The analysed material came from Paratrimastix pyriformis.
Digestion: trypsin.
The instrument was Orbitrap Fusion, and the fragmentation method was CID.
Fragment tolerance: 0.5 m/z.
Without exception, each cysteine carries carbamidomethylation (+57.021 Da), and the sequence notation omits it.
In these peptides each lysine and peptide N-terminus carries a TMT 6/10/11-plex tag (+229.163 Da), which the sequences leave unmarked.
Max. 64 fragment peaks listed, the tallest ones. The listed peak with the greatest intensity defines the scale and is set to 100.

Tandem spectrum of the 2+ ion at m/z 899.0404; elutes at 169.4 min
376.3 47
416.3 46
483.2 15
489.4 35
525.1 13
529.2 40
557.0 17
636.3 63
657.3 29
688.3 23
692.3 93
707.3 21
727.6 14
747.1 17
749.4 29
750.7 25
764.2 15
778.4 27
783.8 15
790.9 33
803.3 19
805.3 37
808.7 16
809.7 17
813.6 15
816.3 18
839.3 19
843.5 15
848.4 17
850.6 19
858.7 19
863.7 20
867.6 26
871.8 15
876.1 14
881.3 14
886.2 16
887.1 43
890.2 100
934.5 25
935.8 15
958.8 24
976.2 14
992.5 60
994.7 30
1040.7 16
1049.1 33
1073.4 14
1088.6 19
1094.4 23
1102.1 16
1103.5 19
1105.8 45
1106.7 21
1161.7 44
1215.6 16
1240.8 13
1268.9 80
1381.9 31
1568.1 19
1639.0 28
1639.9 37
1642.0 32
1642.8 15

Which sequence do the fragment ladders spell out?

The precursor at m/z 899.0404, charge 2+, has a neutral mass of 1796.066 Da.

Beginning at water plus a proton (19.018), read the y ions from the C-terminus:
y1 376.3: +357.3 = K(+229.16)
y2 489.4: +113.1 = L/I
y3 636.3: +146.9 = F
y4 749.4: +113.1 = L/I
y5 863.7: +114.3 = N
y6 992.5: +128.8 = E
y7 1105.8: +113.3 = L/I
y8 1268.9: +163.1 = Y
y9 1381.9: +113.0 = L/I
From the last y ion up to MH+: 415.2 = W with the terminal +229.16

From a start of one proton (1.007), the b ions read from the N-terminal end:
b1 416.3: +415.3 = W with the terminal +229.16
b2 529.2: +112.9 = L/I
b3 692.3: +163.1 = Y
b4 805.3: +113.0 = L/I
b5 934.5: +129.2 = E
b7 1161.7: +227.2 = maybe A + R, or L/I + N, or Q + V; order not shown
Taking water and the last b ion from MH+ leaves 617.4 = a gap (residues unknown)

Record: peptide WLYLENIFLK, matched; mass 1796.064 Da, calculated. Telling L from I takes more than these masses.

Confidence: 0.99
Explained peaks:
* 376.3 = y1+
* 489.4 = y2+
* 636.3 = y3+
* 749.4 = y4+
* 863.7 = y5+
* 992.5 = y6+
* 1105.8 = y7+
* 1268.9 = y8+
* 1381.9 = y9+
* 416.3 = b1+
* 529.2 = b2+
* 692.3 = b3+
* 805.3 = b4+
* 934.5 = b5+
* 1161.7 = b7+
* 1088.6 = y7-NH3+
* 890.2 = precursor-H2O++
* 1106.7 = y7+ M+1